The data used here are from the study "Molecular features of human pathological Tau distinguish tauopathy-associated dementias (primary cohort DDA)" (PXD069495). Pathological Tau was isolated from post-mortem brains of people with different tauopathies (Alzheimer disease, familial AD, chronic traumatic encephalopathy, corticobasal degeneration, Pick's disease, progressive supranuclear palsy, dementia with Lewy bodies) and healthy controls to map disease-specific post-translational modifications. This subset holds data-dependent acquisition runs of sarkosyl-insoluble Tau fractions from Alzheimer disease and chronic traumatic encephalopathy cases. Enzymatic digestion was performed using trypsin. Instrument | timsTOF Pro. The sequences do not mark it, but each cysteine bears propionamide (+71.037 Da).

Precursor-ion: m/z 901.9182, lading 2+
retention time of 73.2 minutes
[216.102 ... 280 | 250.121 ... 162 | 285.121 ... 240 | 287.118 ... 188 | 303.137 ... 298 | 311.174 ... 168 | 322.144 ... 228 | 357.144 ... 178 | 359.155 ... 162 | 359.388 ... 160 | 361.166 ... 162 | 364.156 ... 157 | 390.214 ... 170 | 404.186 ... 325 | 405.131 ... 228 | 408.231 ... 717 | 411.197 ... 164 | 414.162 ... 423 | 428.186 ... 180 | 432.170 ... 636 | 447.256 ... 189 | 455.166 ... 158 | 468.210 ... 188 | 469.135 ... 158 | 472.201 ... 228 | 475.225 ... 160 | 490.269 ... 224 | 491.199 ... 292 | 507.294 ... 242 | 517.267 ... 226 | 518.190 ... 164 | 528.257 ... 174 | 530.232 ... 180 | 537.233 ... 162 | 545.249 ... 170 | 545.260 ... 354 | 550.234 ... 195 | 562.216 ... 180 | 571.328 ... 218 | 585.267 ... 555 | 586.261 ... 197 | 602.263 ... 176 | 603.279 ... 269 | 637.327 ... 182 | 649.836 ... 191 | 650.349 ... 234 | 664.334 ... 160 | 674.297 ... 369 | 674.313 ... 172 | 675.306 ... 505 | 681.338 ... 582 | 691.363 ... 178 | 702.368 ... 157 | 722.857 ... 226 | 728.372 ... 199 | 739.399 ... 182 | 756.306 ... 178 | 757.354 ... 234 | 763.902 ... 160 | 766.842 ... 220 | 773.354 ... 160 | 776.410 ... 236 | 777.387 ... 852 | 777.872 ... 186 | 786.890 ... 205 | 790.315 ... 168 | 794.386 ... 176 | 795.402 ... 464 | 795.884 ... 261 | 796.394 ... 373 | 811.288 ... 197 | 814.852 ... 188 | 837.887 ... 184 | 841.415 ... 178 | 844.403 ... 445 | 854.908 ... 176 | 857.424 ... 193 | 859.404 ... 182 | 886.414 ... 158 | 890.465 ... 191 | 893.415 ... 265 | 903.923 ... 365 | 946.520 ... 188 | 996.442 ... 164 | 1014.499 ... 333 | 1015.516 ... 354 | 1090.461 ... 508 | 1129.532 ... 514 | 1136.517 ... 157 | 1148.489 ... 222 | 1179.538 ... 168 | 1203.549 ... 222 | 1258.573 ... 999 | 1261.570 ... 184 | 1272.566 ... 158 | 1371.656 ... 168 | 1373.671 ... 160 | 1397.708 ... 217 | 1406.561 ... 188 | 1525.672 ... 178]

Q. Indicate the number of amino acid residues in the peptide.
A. 15 amino acid residues.

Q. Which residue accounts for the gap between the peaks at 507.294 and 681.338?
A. The separation is 174.044, consistent with cysteine (C) with propionamide at residue mass 174.046.

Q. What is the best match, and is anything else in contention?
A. TDSQLEDLGYCVFNK (high, 98%)

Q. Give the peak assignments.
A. 408.231 y3, 507.294 y4, 681.338 y5, 844.403 y6, 1014.499 y8, 1129.532 y9, 1258.573 y10, 1371.656 y11, 432.170 b4, 545.260 b5, 674.297 b6, 390.214 y3-H2O, 490.269 y4-NH3, 414.162 b4-H2O, 1525.672 b13-NH3, 893.415 prec-NH3^2